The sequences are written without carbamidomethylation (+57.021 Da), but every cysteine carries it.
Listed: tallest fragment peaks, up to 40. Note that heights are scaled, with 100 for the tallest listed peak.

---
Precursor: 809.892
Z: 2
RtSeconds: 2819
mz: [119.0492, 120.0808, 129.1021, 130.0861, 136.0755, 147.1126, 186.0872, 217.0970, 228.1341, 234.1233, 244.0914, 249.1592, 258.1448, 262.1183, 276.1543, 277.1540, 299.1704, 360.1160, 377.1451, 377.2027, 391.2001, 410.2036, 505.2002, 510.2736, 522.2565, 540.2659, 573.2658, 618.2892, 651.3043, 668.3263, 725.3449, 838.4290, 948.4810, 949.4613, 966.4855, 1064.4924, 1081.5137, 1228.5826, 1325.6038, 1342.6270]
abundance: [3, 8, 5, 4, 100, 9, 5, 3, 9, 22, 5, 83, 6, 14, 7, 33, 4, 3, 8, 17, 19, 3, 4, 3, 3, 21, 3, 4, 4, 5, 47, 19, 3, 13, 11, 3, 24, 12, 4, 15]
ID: YLNFDQLGQYTEK
Assignment confidence: secure, 99%
Mods: none | Monoisotopic mass: 1617.7675 Da | Matched intensity: 96% | Observed mass: 1617.769 Da | Order taken from the database: Y1-L2
What each peak is: 147.1126 is y1, 276.1543 is y2, 377.2027 is y3, 540.2659 is y4, 668.3263 is y5, 725.3449 is y6, 838.4290 is y7, 966.4855 is y8, 1081.5137 is y9, 1228.5826 is y10, 1342.6270 is y11, 277.1540 is b2, 391.2001 is b3, 129.1021 is y1-H2O, 130.0861 is y1-NH3, 258.1448 is y2-H2O, 522.2565 is y4-H2O, 948.4810 is y8-H2O, 949.4613 is y8-NH3, 1064.4924 is y9-NH3, 1325.6038 is b11-H2O, 249.1592 is a2, 186.0872 is int GQ, 228.1341 is int LN, 234.1233 is int NF-CO, 244.0914 is int DQ, 262.1183 is int NF, 299.1704 is int QLG, 377.1451 is int NFD, 505.2002 is int NFDQ, 120.0808 is Imm-F, 136.0755 is Imm-Y

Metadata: Protease used: trypsin. Spectra were acquired by HCD fragmentation; the instrument was Q Exactive.